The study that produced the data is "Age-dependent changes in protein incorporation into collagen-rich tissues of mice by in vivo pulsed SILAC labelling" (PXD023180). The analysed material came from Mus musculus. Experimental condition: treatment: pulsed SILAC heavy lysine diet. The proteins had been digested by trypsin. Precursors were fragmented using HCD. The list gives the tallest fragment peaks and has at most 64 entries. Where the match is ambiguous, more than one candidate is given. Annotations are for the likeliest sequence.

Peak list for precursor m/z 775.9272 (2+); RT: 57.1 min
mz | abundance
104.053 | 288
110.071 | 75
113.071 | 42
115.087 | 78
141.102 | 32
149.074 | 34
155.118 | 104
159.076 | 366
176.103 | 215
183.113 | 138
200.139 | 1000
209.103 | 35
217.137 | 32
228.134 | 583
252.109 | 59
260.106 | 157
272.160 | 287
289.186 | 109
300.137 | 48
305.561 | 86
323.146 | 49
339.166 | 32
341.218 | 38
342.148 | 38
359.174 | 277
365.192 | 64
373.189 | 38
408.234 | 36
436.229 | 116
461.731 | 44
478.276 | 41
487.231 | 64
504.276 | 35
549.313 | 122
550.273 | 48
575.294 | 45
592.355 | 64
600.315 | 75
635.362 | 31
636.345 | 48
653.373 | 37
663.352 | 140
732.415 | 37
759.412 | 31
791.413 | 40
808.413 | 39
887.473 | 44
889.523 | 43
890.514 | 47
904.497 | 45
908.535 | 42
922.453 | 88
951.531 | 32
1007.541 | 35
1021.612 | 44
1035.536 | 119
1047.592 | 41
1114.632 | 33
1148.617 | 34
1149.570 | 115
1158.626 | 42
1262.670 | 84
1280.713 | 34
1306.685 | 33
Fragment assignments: 176.103: y1+; 289.186: y2+; 653.373: y5+; 951.531: y8+; 228.134: b2+; 359.174: b3+; 487.231: b4+; 600.315: b5+; 1035.536: b9+; 1149.570: b10+; 575.294: b10++; 1262.670: b11+; 159.076: y1-NH3+; 272.160: y2-NH3+; 636.345: y5-NH3+; 1047.592: y9-NH3+; 1306.685: y11-NH3+; 342.148: b3-NH3+; 200.139: a2+; 1007.541: a9+; 209.103: int. AH; 252.109: int. HN; 260.106: int. MQ; 323.146: int. AHN; 341.218: int. LNL; 365.192: int. HNI; 373.189: int. LMQ; 436.229: int. NLAH; 478.276: int. HNIL; 104.053: immonium M; 110.071: immonium H
Interpretation: NLMQLNLAHNILR(+0.98) [90%]
Modified residues: citrullination on R13 | Formula: C67H115N21O19S | Theoretical neutral mass: 1549.8399 Da | Error: -0.0 ppm | Share of listed intensity explained: 72% | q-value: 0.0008 | Organism: Mus musculus | Neutral mass: 1549.840 Da | Order taken from the database: N1-L2, N6-A8